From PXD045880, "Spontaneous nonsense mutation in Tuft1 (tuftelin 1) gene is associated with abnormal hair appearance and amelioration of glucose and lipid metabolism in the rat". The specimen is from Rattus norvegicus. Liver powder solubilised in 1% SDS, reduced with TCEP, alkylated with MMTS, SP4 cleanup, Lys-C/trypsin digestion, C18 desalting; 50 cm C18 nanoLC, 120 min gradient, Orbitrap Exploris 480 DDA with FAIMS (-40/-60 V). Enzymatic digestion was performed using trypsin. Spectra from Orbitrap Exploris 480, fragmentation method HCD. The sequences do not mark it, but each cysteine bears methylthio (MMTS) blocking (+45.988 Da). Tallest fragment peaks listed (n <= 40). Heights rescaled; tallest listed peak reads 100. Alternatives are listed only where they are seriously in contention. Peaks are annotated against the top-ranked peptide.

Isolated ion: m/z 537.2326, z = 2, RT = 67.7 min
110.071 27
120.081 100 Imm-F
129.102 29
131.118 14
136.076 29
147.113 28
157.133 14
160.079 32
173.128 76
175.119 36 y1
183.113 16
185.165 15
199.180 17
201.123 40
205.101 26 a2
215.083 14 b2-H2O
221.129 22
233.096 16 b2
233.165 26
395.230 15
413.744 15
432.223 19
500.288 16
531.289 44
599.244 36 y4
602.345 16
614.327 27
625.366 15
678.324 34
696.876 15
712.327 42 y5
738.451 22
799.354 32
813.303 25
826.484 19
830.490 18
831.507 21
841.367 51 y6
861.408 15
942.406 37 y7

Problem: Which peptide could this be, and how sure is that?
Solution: MTELCFQR (0.99)

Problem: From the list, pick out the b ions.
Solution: b2.